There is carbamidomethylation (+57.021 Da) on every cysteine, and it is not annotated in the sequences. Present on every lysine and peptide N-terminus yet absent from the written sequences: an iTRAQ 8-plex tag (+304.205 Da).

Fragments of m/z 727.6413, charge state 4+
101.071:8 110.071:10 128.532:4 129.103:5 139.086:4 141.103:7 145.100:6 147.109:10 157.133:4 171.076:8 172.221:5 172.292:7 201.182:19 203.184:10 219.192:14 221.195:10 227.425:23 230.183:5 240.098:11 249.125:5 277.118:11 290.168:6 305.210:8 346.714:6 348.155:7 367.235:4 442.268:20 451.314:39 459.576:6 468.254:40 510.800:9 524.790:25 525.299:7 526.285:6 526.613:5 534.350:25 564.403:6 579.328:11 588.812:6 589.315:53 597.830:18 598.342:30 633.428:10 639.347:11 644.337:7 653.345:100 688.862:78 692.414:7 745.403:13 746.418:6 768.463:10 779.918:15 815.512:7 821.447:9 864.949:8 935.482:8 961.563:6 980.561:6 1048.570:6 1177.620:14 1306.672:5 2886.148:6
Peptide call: HHLQDLEQALSTSVFEAVM[Oxidation]K
Confidence in the match: almost certain, 99%
Molecular formula: C114[13C]14H207N33[15N]2O39S | Calculated monoisotopic mass: 2906.5422 Da | Mass error: -2.1 ppm | Cleavages seen: 13 of 19 | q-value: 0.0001
Peak assignments: 451.314 y1, 598.342 y2, 768.463 y4, 442.268 b1, 579.328 b2, 290.168 b2 2+, 692.414 b3, 346.714 b3 2+, 935.482 b5, 468.254 b5 2+, 1048.570 b6, 524.790 b6 2+, 1177.620 b7, 589.315 b7 2+, 653.345 b8 2+, 688.862 b9 2+, 459.576 b9 3+, 745.403 b10 2+, 526.285 b11 3+, 534.350 y2-CH4SO, 980.561 y6-CH4SO, 644.337 b8-H2O 2+, 779.918 b11-H2O 2+, 277.118 internal FE, 348.155 internal FEA, 101.071 immonium Q, 110.071 immonium H, 305.210 cleaved tag

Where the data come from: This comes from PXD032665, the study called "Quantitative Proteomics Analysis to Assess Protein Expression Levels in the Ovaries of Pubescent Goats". This sample is of Capra hircus origin. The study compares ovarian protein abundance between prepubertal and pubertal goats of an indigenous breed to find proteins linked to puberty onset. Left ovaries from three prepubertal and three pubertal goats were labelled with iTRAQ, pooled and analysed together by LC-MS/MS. Experimental condition: strain: Anhui white goat; material: ovary; itraq mix: prepubertal and pubertal ovaries. Protein cleavage by trypsin. Spectra were acquired on Q Exactive HF.